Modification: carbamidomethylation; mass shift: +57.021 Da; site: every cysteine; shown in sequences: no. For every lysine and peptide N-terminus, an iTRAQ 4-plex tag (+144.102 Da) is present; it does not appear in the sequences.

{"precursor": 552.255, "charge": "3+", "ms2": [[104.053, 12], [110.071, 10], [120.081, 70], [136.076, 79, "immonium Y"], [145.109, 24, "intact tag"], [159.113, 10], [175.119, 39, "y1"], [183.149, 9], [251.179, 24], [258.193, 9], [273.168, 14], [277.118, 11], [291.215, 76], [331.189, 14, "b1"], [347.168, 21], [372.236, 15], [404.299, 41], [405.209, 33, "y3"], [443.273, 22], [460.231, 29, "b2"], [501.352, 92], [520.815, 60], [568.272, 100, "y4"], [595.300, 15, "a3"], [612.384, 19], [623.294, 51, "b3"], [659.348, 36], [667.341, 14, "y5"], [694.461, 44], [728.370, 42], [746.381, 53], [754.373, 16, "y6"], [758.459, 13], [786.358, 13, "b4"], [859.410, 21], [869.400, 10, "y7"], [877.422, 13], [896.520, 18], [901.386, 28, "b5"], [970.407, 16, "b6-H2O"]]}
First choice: WEYYDSVYTER
How sure: 0.99
Explained intensity: 39%
Backbone bonds with an ion: 9 of 10
Protein match: Dipeptidyl peptidase 4 (Dpp4, P28843)
Residues: 653-663
Neutral mass: 1653.743 Da
Residues whose order the peaks leave open: T9-E10

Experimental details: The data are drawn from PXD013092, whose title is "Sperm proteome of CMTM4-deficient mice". Sampled organism(s): Mus musculus. The sample: material: sperm; itraq mix: Cmtm4 knockout and wild type. Protease for the digest: trypsin. Mass spectrometer: Q Exactive.